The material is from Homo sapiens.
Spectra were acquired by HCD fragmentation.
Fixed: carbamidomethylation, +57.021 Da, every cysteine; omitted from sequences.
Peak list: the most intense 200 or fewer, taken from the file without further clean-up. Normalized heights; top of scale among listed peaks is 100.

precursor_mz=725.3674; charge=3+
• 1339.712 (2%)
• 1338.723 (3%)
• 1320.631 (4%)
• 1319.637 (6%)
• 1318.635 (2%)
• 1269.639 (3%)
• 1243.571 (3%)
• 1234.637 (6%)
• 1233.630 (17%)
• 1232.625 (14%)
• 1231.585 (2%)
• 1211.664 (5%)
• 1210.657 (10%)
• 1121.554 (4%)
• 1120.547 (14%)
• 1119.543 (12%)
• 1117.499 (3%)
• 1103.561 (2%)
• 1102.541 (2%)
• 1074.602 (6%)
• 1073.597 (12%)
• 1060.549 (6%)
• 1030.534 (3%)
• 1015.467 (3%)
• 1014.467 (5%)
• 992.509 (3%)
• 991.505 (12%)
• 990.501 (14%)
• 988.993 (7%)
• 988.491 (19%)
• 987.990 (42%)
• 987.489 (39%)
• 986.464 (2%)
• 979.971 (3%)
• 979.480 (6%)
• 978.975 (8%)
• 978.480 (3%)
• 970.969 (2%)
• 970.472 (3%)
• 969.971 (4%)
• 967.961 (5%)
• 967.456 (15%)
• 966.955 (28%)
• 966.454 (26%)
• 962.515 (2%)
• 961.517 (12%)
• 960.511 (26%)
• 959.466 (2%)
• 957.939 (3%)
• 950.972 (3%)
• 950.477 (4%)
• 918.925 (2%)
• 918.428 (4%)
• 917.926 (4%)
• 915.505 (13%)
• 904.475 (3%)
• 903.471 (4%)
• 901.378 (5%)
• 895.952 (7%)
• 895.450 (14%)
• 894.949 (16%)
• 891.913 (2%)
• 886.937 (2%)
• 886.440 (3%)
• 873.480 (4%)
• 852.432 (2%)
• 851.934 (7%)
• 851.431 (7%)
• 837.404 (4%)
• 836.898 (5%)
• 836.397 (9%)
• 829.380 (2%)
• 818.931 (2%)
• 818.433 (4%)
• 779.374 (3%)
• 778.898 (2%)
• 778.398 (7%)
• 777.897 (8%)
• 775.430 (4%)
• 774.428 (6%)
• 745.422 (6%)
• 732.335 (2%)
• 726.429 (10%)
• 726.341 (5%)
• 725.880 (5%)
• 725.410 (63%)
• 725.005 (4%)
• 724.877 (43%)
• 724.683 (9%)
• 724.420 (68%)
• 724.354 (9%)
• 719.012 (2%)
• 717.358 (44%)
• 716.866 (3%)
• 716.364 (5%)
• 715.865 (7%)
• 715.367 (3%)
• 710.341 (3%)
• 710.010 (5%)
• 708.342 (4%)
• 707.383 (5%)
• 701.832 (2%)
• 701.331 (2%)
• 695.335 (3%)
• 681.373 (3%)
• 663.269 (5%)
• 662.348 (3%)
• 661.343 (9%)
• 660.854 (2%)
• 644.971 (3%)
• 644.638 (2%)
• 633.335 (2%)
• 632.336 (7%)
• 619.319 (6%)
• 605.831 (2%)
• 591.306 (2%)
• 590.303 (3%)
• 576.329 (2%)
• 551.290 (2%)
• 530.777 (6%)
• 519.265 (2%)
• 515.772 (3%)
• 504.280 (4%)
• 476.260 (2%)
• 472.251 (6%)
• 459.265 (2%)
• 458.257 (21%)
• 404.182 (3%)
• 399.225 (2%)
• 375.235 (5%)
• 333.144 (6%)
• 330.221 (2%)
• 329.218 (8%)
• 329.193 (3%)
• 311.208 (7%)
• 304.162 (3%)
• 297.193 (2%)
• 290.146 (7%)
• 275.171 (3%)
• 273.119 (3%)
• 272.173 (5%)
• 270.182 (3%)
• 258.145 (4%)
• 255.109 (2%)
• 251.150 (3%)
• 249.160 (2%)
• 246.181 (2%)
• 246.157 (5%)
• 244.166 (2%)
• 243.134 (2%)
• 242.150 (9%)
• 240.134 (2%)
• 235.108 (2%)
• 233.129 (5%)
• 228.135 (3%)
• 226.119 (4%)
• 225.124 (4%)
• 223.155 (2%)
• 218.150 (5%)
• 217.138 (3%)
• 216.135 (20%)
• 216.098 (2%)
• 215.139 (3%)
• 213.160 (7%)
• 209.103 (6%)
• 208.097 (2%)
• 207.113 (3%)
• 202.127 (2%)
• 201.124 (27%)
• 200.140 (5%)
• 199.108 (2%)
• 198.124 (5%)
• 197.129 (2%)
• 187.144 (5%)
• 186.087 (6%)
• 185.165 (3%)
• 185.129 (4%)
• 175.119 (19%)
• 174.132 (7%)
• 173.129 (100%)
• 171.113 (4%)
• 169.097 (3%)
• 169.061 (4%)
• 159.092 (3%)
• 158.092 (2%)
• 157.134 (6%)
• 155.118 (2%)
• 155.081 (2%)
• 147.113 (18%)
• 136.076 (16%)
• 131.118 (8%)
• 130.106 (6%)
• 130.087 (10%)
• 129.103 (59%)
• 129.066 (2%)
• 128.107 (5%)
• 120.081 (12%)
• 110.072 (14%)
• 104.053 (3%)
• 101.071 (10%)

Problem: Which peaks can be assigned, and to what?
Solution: 175.119 -> y1; 375.235 -> y3; 504.280 -> y4; 632.336 -> y5; 745.422 -> y6; 873.480 -> y7; 960.511 -> y8; 1073.597 -> y9; 1210.657 -> y10; 605.831 -> y10(2+); 1338.723 -> y11; 777.897 -> y13(2+); 851.431 -> y14(2+); 894.949 -> y15(2+); 987.489 -> y17(2+); 201.124 -> b2; 258.145 -> b3; 158.092 -> y1-17; 472.251 -> y8-17(2+); 660.854 -> y11-18(2+); 661.343 -> y11-17(2+); 886.440 -> y15-17(2+); 978.480 -> y17-18(2+); 978.975 -> y17-17(2+); 240.134 -> b3-18; 891.913 -> b16-17(2+); 173.129 -> a2; 255.109 -> int GQS-18; 273.119 -> int GQS; 101.071 -> Q immonium; 110.072 -> H immonium; 120.081 -> F immonium; 174.132 -> a2 13C; 202.127 -> b2 13C; 633.335 -> y5 13C; 778.398 -> y13(2+) 13C; 778.898 -> y13(2+) 13C2; 851.934 -> y14(2+) 13C; 852.432 -> y14(2+) 13C2; 886.937 -> y15-17(2+) 13C; 895.450 -> y15(2+) 13C; 895.952 -> y15(2+) 13C2; 961.517 -> y8 13C; 962.515 -> y8 13C2; 979.480 -> y17-17(2+) 13C; 987.990 -> y17(2+) 13C; 988.491 -> y17(2+) 13C2; 988.993 -> y17(2+) 13C3; 1074.602 -> y9 13C; 1211.664 -> y10 13C

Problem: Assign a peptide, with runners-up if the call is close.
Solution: TVGQSFSEQHISQLQESIR
Estimated confidence: almost certain
Alternatives: none

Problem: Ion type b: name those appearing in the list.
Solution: b2 and b3.

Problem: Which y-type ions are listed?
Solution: y1, y3, y4, y5, y6, y7, y8, y9, y10, y11, y13, y14, y15 and y17.

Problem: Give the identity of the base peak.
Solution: m/z 173.129 corresponds to a2, i.e. the first 2 residues (TV), charge 1+, minus CO.

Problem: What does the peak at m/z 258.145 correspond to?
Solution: m/z 258.145 = b3; the first 3 residues (TVG), charge 1+.